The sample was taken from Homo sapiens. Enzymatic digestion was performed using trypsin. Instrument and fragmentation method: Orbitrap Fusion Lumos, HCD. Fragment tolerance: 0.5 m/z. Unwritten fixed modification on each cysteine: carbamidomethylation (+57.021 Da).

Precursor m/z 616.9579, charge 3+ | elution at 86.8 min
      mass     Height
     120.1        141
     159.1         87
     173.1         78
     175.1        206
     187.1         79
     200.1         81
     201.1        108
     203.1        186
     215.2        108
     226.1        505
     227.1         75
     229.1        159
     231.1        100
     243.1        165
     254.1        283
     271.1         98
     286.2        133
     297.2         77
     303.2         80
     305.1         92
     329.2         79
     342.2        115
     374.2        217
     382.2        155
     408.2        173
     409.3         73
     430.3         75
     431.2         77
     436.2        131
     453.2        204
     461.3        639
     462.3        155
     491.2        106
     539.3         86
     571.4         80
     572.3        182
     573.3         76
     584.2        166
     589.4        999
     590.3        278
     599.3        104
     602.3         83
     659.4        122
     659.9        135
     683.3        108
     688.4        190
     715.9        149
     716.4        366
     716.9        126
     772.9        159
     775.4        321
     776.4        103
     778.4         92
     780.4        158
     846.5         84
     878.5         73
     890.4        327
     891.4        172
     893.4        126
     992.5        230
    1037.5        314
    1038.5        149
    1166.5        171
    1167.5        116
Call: NGVQ[-17.0265]AMVEFDSVQSAQR
Confidence in the match: tentative
Other candidates: N[-17.0265]GVQAMVEFDSVQSAQR [doubtful]
Same sequence; the site is what is uncertain.
Peak annotations, taking the likeliest candidate:
- 120.1: imm. F
- 175.1: y1
- 231.1: y4^2
- 243.1: a3
- 254.1: b3-NH3
- 271.1: b3
- 286.2: y2-NH3
- 303.2: y2
- 374.2: y3
- 382.2: b4
- 436.2: b5-NH3
- 453.2: b5
- 461.3: y4
- 462.3: y4 iso1
- 572.3: y5-NH3 or b11-H2O^2
- 584.2: b6
- 589.4: y5
- 590.3: y5 iso1
- 683.3: b7
- 688.4: y6
- 775.4: y7
- 776.4: y7 iso1
- 890.4: y8
- 891.4: y8 iso1
- 1037.5: y9
- 1038.5: y9 iso1
- 1166.5: y10
- 1167.5: y10 iso1